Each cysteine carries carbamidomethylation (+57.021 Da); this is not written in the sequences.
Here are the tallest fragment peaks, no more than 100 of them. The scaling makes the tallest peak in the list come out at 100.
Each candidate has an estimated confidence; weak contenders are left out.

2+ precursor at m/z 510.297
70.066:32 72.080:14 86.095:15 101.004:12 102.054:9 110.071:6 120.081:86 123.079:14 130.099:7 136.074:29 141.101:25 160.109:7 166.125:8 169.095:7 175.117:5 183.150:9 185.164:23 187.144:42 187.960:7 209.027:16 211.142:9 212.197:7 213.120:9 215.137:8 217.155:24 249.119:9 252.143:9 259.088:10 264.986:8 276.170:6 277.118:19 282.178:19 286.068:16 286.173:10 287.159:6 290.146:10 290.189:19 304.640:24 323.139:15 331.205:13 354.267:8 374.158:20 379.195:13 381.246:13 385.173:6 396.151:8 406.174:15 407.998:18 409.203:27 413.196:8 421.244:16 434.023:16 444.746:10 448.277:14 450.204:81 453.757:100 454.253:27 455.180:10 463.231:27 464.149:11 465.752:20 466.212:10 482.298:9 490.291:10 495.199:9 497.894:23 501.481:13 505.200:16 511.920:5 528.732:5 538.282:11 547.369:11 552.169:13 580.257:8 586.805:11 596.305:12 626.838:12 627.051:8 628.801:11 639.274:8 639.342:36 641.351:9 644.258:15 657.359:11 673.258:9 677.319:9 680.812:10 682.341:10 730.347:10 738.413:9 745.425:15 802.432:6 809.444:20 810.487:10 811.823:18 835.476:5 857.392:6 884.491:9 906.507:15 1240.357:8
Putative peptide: LPAVTSLYR (confidence 99%)
Mods: none; Intensity explained: 22%; Backbone bonds with an ion: 6 of 8; Protein: YccF domain-containing protein (HFX_0139, I3R0X1); Protein's organism: Haloferax mediterranei; Measured neutral mass: 1018.579 Da
Fragment ions: 175.12 (y1), 639.34 (y5), 738.41 (y6), 809.44 (y7), 906.51 (y8), 453.76 (y8^2+), 211.14 (b2), 282.18 (b3), 381.25 (b4), 482.30 (b5), 444.75 (y8-H2O^2+), 183.15 (a2), 70.07 (imm. P), 72.08 (imm. V), 86.10 (imm. L/I), 136.07 (imm. Y)

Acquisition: The sample was prepared from Haloferax mediterranei ATCC 33500. Recorded for this sample: strain: R-4 (ATCC 33500); material: membrane fraction (detergent micelles); genotype: wild type; treatment: anaerobic with 50 mM nitrate (denitrifying); time: 6 days anaerobic incubation; medium: 20% salt water with 0.5% yeast extract; extract: Triton X-100 solubilised membrane proteins; method: reversed-phase peptide LC, positive ESI QTOF, Auto MS/MS. Proteolysis: trypsin. Peptides were fragmented with CID.